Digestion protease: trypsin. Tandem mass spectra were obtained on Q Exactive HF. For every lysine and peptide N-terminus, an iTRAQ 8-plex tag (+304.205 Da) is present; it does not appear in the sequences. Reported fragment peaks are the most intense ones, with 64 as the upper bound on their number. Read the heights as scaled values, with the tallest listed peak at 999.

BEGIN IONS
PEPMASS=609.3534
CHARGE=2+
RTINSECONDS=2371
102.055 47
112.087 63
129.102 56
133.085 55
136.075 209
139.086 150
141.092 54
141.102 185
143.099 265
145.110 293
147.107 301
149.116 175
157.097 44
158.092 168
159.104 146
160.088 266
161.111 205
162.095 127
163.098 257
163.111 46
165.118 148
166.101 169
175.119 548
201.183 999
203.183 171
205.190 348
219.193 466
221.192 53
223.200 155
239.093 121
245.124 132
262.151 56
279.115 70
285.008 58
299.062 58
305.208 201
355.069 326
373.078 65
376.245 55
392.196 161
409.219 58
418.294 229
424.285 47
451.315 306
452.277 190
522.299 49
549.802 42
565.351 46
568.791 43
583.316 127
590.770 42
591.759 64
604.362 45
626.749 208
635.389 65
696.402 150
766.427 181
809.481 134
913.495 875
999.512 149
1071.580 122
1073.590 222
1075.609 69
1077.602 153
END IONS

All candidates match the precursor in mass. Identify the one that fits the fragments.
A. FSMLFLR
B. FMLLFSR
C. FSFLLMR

B

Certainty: 99%
Fragment matches: 175.119: y(1); 262.151: y(2); 409.219: y(3); 522.299: y(4); 635.389: y(5); 766.427: y(6); 452.277: b(1); 583.316: b(2); 696.402: b(3); 809.481: b(4); 158.092: y(1)-NH3; 245.124: y(2)-NH3; 392.196: y(3)-NH3; 424.285: a(1); 112.087: imm. R-NH3